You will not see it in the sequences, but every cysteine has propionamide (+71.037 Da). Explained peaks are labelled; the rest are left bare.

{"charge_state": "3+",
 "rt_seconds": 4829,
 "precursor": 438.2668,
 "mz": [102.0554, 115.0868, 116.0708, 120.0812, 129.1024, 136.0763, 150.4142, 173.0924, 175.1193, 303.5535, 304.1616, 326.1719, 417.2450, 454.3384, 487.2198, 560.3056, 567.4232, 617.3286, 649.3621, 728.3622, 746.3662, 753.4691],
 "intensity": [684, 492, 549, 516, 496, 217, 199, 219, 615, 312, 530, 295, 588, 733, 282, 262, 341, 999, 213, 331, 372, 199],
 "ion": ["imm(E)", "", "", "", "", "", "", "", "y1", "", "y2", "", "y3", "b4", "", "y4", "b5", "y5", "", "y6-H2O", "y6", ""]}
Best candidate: KLVILEGE(+14.02)LER
Estimated probability: 0.90
Modifications: methylation on E8
Monoisotopic mass: 1311.7762 Da
Precursor error: +1.8 ppm
Measured neutral mass: 1311.779 Da
Order not fixed by the main ion series: K1-I4

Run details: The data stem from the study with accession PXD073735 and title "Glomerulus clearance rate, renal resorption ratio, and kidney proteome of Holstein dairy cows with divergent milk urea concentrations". The specimen is from Bos taurus. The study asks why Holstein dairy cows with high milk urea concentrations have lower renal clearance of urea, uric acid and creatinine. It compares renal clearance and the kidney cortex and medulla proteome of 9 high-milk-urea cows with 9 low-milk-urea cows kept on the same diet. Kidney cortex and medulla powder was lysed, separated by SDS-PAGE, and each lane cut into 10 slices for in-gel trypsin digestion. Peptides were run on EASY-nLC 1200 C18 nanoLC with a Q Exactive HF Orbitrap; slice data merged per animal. Protein digestion was performed with trypsin. The measurements were made on Q Exactive HF.